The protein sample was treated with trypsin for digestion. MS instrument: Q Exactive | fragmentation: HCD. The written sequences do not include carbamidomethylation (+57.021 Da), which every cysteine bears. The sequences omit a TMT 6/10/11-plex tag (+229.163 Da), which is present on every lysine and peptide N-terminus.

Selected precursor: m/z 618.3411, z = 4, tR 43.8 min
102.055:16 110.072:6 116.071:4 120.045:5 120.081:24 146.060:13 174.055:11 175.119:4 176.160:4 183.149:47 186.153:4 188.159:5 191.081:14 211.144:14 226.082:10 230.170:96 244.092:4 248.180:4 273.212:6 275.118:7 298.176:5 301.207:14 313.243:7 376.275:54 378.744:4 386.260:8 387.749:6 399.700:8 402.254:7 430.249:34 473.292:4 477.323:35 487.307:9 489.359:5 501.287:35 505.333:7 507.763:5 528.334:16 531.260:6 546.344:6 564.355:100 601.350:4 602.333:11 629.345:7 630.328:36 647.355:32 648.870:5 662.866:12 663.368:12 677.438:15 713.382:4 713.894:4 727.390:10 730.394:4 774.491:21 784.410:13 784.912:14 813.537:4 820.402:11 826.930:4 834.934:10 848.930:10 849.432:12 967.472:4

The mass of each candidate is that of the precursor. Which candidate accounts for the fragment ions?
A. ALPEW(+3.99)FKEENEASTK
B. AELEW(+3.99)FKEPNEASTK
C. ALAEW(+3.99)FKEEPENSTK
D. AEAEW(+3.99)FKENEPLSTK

Answer: D, AEAEW(+3.99)FKENEPLSTK. The counts of b and y ions that match are 4 for A, 5 for B, 4 for C and 16 for D.

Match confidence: 0.90
Assigned peaks: immonium E at 102.055; immonium F at 120.081; internal PL-CO at 183.149; internal PL at 211.144; internal EN-H2O at 226.082; whole tag at 230.170; internal EN at 244.092; a(1) at 273.212; internal PLS at 298.176; b(1) at 301.207; y(1) at 376.275; y(5)-H2O++ at 378.744; y(5)++ at 387.749; a(2) at 402.254; b(2) at 430.249; a(3) at 473.292; y(2) at 477.323; internal KE at 487.307; b(3) at 501.287; internal FK at 505.333; y(3)-H2O at 546.344; y(3) at 564.355; internal KEN at 601.350; a(4) at 602.333; b(4) at 630.328; b(7)++ at 662.866; b(7)++ isotope at 663.368; y(4) at 677.438; b(8)++ at 727.390; internal KENE at 730.394; y(5) at 774.491; b(9)++ at 784.410; b(9)++ isotope at 784.912; b(5) at 820.402; b(10)++ at 848.930; b(10)++ isotope at 849.432; b(6) at 967.472